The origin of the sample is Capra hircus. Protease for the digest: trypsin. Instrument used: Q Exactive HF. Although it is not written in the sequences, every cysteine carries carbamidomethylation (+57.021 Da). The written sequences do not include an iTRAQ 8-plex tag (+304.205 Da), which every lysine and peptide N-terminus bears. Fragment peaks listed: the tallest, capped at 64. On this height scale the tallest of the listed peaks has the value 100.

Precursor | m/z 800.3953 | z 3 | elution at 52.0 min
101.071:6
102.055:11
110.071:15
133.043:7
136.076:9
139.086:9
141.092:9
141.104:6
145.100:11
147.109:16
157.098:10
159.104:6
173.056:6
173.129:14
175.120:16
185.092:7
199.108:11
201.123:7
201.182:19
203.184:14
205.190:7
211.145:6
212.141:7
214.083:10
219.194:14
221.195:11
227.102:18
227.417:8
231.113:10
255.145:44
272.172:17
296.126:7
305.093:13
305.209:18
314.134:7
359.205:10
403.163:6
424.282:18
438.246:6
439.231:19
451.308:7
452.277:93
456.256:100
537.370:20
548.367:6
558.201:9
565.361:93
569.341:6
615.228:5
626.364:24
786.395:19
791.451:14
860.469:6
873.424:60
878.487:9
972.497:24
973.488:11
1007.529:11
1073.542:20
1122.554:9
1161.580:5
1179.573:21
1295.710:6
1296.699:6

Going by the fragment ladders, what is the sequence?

For precursor m/z 800.3953 and charge 3+: neutral mass 2398.164 Da.

y series, read from the C-terminus, starting from water plus a proton (19.018):
y1 175.120: +156.102 = R
y2 272.172: +97.052 = P
y3 359.205: +87.033 = S
y4 456.256: +97.051 = P
y5 569.341: +113.085 = L/I
y6 626.364: +57.023 = G
y7 786.395: +160.031 = C(+57.02)
y8 873.424: +87.029 = S
y9 972.497: +99.073 = V
y10 1073.542: +101.045 = T
Step from the final y ion to the whole peptide (MH+): 1325.63 = a gap of unknown composition

From a start of one proton (1.007), the b ions read from the N-terminal end:
b1 452.277: +451.270 = F with the terminal +304.21
b2 565.361: +113.084 = L/I
b4 791.451: +226.090 = a gap, perhaps E + P
b5 878.487: +87.036 = S
b6 1007.529: +129.042 = E
b7 1122.554: +115.025 = tentatively D
b8 1179.573: +57.019 = G

Across the two ladders, b 1179.573 to the complement of y 1073.542: 147.06 = F

Partial sequence: FL<gap 226.090>SE<gap 115.025>GFTVSCGLPSPR. Any L could be I.

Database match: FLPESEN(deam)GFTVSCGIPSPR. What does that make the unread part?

PE accounts for the 226.090 gap (calc. 226.095).
N(deam) accounts for the 115.025 gap (calc. 115.027).
The whole peptide comes to 2398.178 Da, against 2398.164 measured.

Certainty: near certain
Peaks accounted for:
- 102.055: imm(E)
- 133.043: imm(C(cam))
- 157.098: PS-CO internal
- 173.056: N(deam)G internal
- 173.129: TV-CO internal
- 175.120: y(1)
- 185.092: PS internal
- 199.108: PE-CO internal
- 201.123: TV internal
- 211.145: LP internal
- 227.102: PE internal
- 255.145: y(2)-NH3
- 272.172: y(2)
- 296.126: PES-H2O internal
- 305.093: SCG internal
- 314.134: PES internal
- 359.205: y(3)
- 424.282: a(1)
- 438.246: y(4)-H2O
- 439.231: y(4)-NH3
- 452.277: b(1)
- 456.256: y(4)
- 537.370: a(2)
- 558.201: PESEN(deam) internal
- 565.361: b(2)
- 569.341: y(5)
- 615.228: PESEN(deam)G internal
- 626.364: y(6)
- 786.395: y(7)
- 791.451: b(4)
- 860.469: b(5)-H2O
- 873.424: y(8)
- 878.487: b(5)
- 972.497: y(9)
- 1007.529: b(6)
- 1073.542: y(10)
- 1122.554: b(7)
- 1161.580: b(8)-H2O
- 1179.573: b(8)